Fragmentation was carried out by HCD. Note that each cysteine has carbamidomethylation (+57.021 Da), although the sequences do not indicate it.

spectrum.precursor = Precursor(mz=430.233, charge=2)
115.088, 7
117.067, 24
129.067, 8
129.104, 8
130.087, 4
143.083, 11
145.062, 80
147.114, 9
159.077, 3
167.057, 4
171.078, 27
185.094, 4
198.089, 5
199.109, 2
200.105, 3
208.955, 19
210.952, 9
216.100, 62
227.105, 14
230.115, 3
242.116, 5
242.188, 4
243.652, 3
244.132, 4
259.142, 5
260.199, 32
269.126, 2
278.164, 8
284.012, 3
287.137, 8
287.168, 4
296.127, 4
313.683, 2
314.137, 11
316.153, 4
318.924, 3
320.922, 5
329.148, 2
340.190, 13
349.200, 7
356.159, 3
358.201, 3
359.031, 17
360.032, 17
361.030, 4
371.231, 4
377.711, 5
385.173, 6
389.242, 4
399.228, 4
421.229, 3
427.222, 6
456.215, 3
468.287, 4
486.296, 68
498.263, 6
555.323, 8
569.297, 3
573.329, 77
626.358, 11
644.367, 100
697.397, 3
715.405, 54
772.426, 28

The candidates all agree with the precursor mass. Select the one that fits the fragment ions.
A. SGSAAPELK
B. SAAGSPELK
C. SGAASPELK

C fits best.

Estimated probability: 99%
Peak assignments: 147.11: y1; 260.20: y2; 389.24: y3; 486.30: y4; 243.65: y4++; 573.33: y5; 287.17: y5++; 644.37: y6; 715.41: y7; 772.43: y8; 145.06: b2; 216.10: b3; 287.14: b4; 129.10: y1-H2O; 130.09: y1-NH3; 242.19: y2-H2O; 371.23: y3-H2O; 468.29: y4-H2O; 555.32: y5-H2O; 278.16: y5-H2O++; 626.36: y6-H2O; 313.68: y6-H2O++; 697.40: y7-H2O; 349.20: y7-H2O++; 377.71: y8-H2O++; 198.09: b3-H2O; 269.13: b4-H2O; 356.16: b5-H2O; 117.07: a2; 259.14: a4; 421.23: precursor-H2O++; 115.09: int AA-CO; 129.07: int GA; 143.08: int AA; 159.08: int AS; 185.09: int SP; 199.11: int PE-CO; 200.11: int GAA; 227.11: int PE; 230.12: int AAS; 296.13: int SPE-H2O; 314.14: int SPE; 340.19: int PEL; 385.17: int ASPE; 427.22: int SPEL